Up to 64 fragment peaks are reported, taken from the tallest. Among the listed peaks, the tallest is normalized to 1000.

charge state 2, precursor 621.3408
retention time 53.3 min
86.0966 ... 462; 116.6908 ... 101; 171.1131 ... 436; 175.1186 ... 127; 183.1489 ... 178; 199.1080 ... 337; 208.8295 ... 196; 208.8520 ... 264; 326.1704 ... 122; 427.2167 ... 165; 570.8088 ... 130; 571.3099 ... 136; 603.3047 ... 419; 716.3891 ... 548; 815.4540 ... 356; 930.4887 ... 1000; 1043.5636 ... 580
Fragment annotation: 175.1186 is y_1 +R, 603.3047 is y_5, 716.3891 is y_6 +L, 815.4540 is y_7 +V, 930.4887 is y_8 +D, 1043.5636 is y_9 +L, 570.8088 is y_10++ +P, 199.1080 is b_2 +TP, 427.2167 is b_4 +LD, 171.1131 is a_2, 326.1704 is PLD internal, 86.0966 is imm L/I, 571.3099 is y_10++ isotope
Peptide candidates: {"TPLDVLDELAR": "99%"}
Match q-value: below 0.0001; Protein: Phosphomannomutase (RAM_04620, A0A9R0U6B0); Residues: 425-435; Organism: Amycolatopsis mediterranei; Order not shown by the fragments: D7-A10

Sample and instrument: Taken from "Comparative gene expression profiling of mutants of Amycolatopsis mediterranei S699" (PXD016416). Taxon: Amycolatopsis mediterranei S699. Sample conditions: material: cells. Digest: trypsin. The instrument was Q Exactive.